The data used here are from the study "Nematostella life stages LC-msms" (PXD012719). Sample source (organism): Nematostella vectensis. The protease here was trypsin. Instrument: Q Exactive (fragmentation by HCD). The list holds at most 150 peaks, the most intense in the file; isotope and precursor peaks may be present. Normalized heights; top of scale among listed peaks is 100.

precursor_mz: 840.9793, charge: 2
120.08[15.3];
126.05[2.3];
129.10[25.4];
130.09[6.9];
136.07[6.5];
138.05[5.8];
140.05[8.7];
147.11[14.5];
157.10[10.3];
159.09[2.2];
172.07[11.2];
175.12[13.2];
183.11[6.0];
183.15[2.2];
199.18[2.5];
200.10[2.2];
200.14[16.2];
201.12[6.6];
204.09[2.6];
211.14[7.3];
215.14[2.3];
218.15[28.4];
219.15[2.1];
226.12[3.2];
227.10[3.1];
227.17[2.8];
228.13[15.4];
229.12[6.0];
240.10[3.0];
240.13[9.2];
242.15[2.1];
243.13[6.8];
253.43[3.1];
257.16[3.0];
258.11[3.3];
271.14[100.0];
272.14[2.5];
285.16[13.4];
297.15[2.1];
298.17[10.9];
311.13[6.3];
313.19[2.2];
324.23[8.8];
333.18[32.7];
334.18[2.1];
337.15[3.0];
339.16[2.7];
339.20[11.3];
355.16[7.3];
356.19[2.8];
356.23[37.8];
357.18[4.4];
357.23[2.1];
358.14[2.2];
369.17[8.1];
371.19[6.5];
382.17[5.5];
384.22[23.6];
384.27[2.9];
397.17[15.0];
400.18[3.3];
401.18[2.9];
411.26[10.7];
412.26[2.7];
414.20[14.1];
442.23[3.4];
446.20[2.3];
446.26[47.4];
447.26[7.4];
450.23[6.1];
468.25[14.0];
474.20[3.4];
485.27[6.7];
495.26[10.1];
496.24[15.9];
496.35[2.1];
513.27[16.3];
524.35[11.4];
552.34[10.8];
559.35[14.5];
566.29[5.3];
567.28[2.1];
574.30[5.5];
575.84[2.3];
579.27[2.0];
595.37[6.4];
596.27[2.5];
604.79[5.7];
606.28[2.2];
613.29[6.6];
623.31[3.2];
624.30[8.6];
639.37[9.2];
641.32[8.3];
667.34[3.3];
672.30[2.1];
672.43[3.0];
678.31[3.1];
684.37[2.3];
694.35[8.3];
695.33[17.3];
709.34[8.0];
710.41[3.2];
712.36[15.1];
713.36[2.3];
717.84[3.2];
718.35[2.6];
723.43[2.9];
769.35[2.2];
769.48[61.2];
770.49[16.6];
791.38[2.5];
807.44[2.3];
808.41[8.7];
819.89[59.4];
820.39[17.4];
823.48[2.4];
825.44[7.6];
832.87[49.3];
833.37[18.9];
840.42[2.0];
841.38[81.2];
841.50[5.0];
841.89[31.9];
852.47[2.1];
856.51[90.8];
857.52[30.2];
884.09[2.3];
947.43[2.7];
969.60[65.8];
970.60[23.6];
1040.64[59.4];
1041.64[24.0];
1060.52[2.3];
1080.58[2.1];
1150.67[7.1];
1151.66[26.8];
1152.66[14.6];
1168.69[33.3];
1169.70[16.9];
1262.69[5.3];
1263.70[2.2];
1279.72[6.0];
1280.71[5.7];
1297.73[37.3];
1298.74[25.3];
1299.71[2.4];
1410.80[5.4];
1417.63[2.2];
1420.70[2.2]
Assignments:
mz,ion
271.14,b3+
856.51,y8+
969.60,y9+
769.48,y7+
1040.64,y10+
446.26,y4+
356.23,a4+
1297.73,y12+
1168.69,y11+
333.18,y3+
857.52,y8+ iso1
218.15,y2+
1151.66,y11-NH3+
129.10,a2+
1298.74,y12+ iso1
1041.64,y10+ iso1
384.22,b4+
970.60,y9+ iso1
695.33,b7-NH3+
1169.70,y11+ iso1
770.49,y7+ iso1
513.27,b5+
200.14,y2-H2O+
496.24,b5-NH3+
228.13,internal NL
712.36,b7+
1152.66,y11-NH3+ iso1
147.11,y1+
559.35,y5+
414.20,internal GNLE
285.16,internal GNL
172.07,internal GN
298.17,internal ISP
552.34,internal PLIID
411.26,internal ISPL
157.10,b2+
495.26,b5-H2O+
324.23,internal PLI
808.41,b8-NH3+
624.30,b6-NH3+
641.32,b6+
694.35,b7-H2O+
825.44,b8+
447.26,y4+ iso1
211.14,internal PL
130.09,y1-NH3+
243.13,internal LE
485.27,a5+
201.12,y2-NH3+
371.19,internal LEQ
229.12,internal ID
1279.72,y12-H2O+
357.18,internal NLE
442.23,internal LEQA
258.11,internal EQ
240.10,internal EQ-H2O
672.43,y6+
227.17,internal LI
412.26,internal ISPL iso1
339.16,internal NLE-H2O
199.18,internal LI-CO
272.14,b3+ iso1
713.36,b7+ iso1
684.37,a7+
807.44,b8-H2O+
215.14,internal LE-CO
575.84,y11-H2O++
313.19,internal QAI
200.10,internal QA
183.15,internal PL-CO
219.15,y2+ iso1
334.18,y3+ iso1
Candidates, best first:
  VGNLEQAISPLIIDAK | 0.99
Molecular formula: C75H129N19O24
Error: -1.0 ppm
Matched intensity: 67%
Bond coverage: 14 of 15
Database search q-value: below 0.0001
Source protein: Vinculin (NEMVEDRAFT_v1g245872, A7SKI3)
Residues: 677-692
Organism: Nematostella vectensis
Neutral mass: 1679.944 Da